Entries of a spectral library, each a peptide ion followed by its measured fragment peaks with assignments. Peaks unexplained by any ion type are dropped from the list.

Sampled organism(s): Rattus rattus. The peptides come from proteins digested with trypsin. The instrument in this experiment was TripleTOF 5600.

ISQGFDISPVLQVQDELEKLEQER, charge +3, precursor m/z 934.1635
(386.197, 36) <b4>
(516.249, 22) <b5-NH3>
(533.275, 32) <b5>
(561.262, 31) <y4>
(630.288, 32) <b6-H2O>
(648.298, 43) <b6>
(761.400, 27) <b7>
(802.455, 31) <y6>
(848.408, 22) <b8>
(878.971, 22) <y14^2>
(896.464, 26) <y23^3>
(928.508, 36) <y15^2>
(931.500, 36) <y7>
(977.044, 100) <y16^2>
(1020.543, 74) <y17^2>
(1077.091, 57) <y18^2>
(1134.595, 42) <y19^2>
(1173.627, 43) <y9>
(1236.627, 31) <y21^2>
(1335.702, 26) <y23-NH3^2>
(1515.802, 21) <y12>
Confidence: 99%

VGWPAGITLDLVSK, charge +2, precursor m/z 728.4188
(216.132, 1) <y2-H2O>
(234.143, 8) <y2>
(315.178, 1) <a3>
(333.211, 3) <y3>
(339.202, 7) <int. PAGI>
(343.176, 23) <b3>
(412.237, 1) <a4>
(440.230, 6) <b4>
(440.254, 3) <int. PAGIT>
(443.252, 3) <int. ITLD>
(446.299, 7) <y4>
(511.269, 5) <b5>
(548.329, 1) <y11-H2O^2>
(553.337, 2) <int. PAGITL>
(557.332, 57) <y11^2>
(561.326, 5) <y5>
(568.289, 3) <b6>
(641.859, 3) <y12-NH3^2>
(650.373, 21) <y12^2>
(653.380, 3) <a7>
(674.414, 7) <y6>
(681.374, 6) <b7>
(775.463, 28) <y7>
(888.550, 7) <y8>
(945.574, 33) <y9>
(1016.614, 24) <y10>
(1095.641, 1) <y11-H2O>
(1113.666, 100) <y11>
(1222.699, 2) <b12>
(1356.775, 1) <y13>
Confidence: 99%

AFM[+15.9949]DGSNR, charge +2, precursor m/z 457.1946
(112.086, 3) <imm R-NH3>
(120.079, 86) <imm F>
(158.091, 6) <y1-NH3>
(175.118, 12) <y1>
(191.116, 42) <a2>
(219.112, 19) <b2>
(242.078, 3) <int. DGS-H2O>
(260.089, 2) <int. DGS>
(272.136, 13) <y2-NH3>
(289.166, 6) <y2>
(295.111, 4) <int. FM[+15.9949]>
(302.150, 6) <b3-CH4SO>
(316.144, 11) <y6-CH4SO^2>
(348.142, 19) <y6^2>
(359.168, 4) <y3-NH3>
(366.147, 7) <b3>
(376.196, 10) <y3>
(389.679, 8) <y7-CH4SO^2>
(410.141, 3) <int. FM[+15.9949]D>
(415.205, 5) <y4-H2O>
(416.188, 12) <y4-NH3>
(421.676, 13) <y7^2>
(425.199, 8) <precursor-CH4SO^2>
(433.217, 100) <y4>
(530.232, 5) <y5-H2O>
(531.222, 6) <y5-NH3>
(548.243, 96) <y5>
(631.282, 81) <y6-CH4SO>
(677.263, 5) <y6-H2O>
(695.278, 80) <y6>
(778.345, 2) <y7-CH4SO>
(842.344, 2) <y7>
Confidence: 99%

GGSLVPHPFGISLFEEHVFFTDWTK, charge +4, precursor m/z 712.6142
(245.130, 21) <int. PF>
(297.151, 22) <b4-H2O>
(315.161, 12) <b4>
(366.180, 15) <int. EHV>
(396.226, 21) <b5-H2O>
(414.241, 12) <b5>
(415.236, 22) <int. PFGI>
(434.243, 22) <y3>
(495.225, 12) <int. EEHV>
(650.312, 13) <y5>
(655.312, 13) <y10^2>
(708.110, 96) <precursor-H2O^4>
(708.359, 68) <precursor-NH3^4>
(734.033, 14) <y18^3>
(779.722, 16) <y19^3>
(797.391, 21) <y6>
(812.075, 100) <y20^3>
(845.108, 52) <y21^3>
(882.786, 17) <y22^3>
(893.450, 15) <y14^2>
(911.806, 20) <y23^3>
(944.453, 29) <y7>
(1043.536, 19) <y8>
(1052.029, 15) <y17^2>
(1100.551, 83) <y18^2>
(1180.581, 25) <y9>
(1438.689, 19) <y11>
(1585.755, 27) <y12>
Confidence: 99%